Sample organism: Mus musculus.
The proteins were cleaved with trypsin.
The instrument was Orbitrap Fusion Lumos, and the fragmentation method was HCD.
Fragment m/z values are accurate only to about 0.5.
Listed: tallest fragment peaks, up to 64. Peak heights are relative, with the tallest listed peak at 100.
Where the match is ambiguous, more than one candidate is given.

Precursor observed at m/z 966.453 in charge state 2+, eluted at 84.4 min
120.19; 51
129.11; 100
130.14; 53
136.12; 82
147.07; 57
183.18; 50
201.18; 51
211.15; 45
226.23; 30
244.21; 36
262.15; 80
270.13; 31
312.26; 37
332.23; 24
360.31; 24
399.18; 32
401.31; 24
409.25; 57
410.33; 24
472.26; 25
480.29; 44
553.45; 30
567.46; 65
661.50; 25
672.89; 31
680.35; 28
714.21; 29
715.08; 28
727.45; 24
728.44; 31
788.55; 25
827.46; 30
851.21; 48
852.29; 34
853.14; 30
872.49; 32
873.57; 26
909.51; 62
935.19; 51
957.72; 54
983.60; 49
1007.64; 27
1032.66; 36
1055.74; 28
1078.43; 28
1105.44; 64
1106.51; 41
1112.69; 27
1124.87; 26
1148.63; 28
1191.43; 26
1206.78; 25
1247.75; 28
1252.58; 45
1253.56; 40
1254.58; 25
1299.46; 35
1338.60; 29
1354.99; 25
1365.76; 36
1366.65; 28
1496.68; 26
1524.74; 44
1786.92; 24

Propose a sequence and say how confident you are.
DLFEERGEEFLSAFDK
ID confidence: almost certain

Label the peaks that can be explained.
120.19,immonium F
129.11,y1-H2O
147.07,y1
201.18,a2
211.15,b2-H2O
262.15,y2
409.25,y3
480.29,y4
553.45,b9++
567.46,y5
680.35,y6
714.21,y12++
827.46,y7
957.72,precursor-H2O++
1105.44,b9
1106.51,b9 iso1
1252.58,b10
1253.56,b10 iso1
1365.76,b11
1366.65,b11 iso1

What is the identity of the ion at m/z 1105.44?
m/z 1105.44 is b9: the first 9 residues (DLFEERGEE), charge 1+.

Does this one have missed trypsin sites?
Count: 1. Location: after R6.

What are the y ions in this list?
y1, y2, y3, y4, y5, y6, y7 and y12.